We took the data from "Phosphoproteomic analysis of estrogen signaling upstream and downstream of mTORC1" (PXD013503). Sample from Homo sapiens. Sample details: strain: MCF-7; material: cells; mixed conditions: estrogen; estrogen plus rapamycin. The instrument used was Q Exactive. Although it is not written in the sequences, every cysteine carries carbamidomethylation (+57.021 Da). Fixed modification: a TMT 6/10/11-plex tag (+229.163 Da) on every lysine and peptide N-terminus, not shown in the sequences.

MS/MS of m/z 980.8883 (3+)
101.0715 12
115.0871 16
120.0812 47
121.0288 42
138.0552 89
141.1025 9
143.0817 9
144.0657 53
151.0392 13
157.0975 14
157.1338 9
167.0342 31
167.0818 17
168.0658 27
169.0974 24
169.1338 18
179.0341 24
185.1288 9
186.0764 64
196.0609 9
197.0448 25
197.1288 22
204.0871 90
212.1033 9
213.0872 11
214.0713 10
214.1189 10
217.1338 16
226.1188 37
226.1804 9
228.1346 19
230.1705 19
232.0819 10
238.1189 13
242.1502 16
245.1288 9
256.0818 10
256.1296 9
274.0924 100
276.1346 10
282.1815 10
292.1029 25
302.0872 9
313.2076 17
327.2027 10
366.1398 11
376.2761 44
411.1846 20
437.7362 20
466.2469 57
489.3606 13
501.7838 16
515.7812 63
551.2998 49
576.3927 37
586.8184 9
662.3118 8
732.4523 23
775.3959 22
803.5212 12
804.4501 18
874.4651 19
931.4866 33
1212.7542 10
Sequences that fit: unidentified
Neutral mass: 2939.643 Da